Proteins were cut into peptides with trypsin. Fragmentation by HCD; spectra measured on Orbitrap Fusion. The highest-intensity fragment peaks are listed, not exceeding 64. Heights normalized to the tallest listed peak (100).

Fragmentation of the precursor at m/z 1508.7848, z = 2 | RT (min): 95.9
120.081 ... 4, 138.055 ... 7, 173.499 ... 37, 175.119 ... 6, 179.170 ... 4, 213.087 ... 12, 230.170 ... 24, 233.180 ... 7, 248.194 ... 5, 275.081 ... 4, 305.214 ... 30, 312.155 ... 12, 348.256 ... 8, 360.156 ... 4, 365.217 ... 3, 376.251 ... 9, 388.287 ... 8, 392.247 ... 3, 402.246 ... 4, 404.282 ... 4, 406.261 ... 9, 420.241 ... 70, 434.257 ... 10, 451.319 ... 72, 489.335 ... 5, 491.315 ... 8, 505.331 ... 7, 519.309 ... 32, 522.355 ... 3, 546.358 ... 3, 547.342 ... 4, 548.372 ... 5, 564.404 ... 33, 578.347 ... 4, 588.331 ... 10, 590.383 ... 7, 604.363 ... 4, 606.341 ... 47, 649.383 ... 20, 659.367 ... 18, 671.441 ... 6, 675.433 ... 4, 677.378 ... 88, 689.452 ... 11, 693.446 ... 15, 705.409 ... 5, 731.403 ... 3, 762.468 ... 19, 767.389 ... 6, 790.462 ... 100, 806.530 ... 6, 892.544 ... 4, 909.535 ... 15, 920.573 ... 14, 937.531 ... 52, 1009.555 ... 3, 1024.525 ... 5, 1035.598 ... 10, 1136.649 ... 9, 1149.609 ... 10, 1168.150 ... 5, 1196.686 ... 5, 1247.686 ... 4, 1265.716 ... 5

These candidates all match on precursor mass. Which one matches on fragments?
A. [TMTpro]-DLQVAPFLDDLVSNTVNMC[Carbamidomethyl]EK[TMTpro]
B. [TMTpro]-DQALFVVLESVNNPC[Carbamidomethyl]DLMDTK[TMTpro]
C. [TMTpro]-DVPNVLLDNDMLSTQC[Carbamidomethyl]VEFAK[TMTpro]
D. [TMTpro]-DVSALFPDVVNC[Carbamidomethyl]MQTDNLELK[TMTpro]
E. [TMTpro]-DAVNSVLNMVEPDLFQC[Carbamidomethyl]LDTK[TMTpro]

It's D: [TMTpro]-DVSALFPDVVNC[Carbamidomethyl]MQTDNLELK[TMTpro].

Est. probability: 99%
Fragment matches:
120.081 → imm. F
213.087 → internal PD
275.081 → internal NC[Carbamidomethyl]
305.214 → tag ion
312.155 → internal PDV
360.156 → internal FPD
392.247 → a1
420.241 → b1
451.319 → y1
491.315 → a2
519.309 → b2
564.404 → y2
578.347 → a3
588.331 → b3-H2O
606.341 → b3
649.383 → a4
659.367 → b4-H2O
675.433 → y3-H2O
677.378 → b4
693.446 → y3
762.468 → a5
790.462 → b5
806.530 → y4
909.535 → a6
920.573 → y5
937.531 → b6
1035.598 → y6
1136.649 → y7
1149.609 → b8
1247.686 → y8-NH3